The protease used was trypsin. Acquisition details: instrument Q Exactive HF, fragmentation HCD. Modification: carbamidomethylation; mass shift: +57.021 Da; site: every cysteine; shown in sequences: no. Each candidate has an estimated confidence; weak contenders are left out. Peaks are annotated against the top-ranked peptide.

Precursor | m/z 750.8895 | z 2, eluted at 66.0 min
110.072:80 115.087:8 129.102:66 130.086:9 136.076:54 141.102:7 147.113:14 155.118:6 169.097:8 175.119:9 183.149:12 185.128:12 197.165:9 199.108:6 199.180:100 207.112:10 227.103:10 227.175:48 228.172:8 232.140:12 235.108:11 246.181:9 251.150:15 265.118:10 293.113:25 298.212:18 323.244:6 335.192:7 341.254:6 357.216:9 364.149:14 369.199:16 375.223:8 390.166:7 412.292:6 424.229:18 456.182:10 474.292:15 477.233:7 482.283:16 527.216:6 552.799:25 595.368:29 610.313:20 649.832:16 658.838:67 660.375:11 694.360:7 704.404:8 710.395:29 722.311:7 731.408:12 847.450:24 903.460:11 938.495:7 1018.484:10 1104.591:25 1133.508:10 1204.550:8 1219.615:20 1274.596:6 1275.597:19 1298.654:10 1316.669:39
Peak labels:
- y1, 147.113
- y2, 246.181
- y3, 375.223
- y4, 474.292
- y5, 660.375
- y6, 731.408
- y8, 903.460
- y12, 1274.596
- b2, 227.175
- b3, 298.212
- y1-H2O, 129.102
- y1-NH3, 130.086
- y2-H2O, 228.172
- y3-H2O, 357.216
- a2, 199.180
Best match: IIAADNGDAWVEVK, probability 0.98
Modifications: none; Formula: C67H105N17O22; Monoisotopic mass: 1499.7620 Da; Intensity explained: 30%; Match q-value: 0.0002; Order not fixed by the main ion series: A4-N6, G7-D8